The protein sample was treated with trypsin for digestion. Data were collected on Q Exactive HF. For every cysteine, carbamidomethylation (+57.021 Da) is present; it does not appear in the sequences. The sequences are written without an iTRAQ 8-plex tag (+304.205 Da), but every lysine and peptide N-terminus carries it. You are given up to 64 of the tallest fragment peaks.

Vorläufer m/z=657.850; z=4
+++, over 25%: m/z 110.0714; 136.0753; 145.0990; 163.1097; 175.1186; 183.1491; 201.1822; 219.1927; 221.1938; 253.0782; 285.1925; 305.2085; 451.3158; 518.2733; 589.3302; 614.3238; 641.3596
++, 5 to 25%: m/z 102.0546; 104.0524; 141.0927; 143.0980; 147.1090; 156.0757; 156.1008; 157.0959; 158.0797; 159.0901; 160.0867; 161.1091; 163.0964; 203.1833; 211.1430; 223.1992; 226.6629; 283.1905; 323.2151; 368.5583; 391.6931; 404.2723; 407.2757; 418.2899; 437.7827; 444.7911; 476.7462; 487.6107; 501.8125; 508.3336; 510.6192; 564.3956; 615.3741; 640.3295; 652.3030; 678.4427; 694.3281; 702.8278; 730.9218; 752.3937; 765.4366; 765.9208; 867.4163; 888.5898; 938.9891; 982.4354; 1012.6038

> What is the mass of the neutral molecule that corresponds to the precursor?
Neutral mass: 2627.371 Da; formula: (m/z − 1.00728) × 4.

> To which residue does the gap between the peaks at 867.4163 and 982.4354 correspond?
The spacing comes out at 115.0191. That corresponds to aspartate (D), residue mass 115.0269.

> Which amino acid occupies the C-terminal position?
Residue: arginine (R).

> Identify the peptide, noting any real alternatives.
KHQTLEN[Deamidated]SVDDYAETIR (prob. 90%)

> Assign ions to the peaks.
175.1186 y1 | 589.3302 y5 | 752.3937 y6 | 867.4163 y7 | 982.4354 y8 | 437.7827 b2^2+ | 501.8125 b3^2+ | 368.5583 b4^3+ | 730.9218 b7^2+ | 487.6107 b7^3+ | 938.9891 b11^2+ | 765.4366 b8-H2O^2+ | 765.9208 b8-NH3^2+ | 102.0546 immonium E | 110.0714 immonium H | 136.0753 immonium Y | 305.2085 tag ion

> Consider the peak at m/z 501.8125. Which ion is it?
m/z 501.8125 is due to b3^2+, that is, the first 3 residues (KHQ), charge 2+.

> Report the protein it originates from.
Spectrin beta chain (C7M84_024728, A0A423U089), residues 1632 to 1648.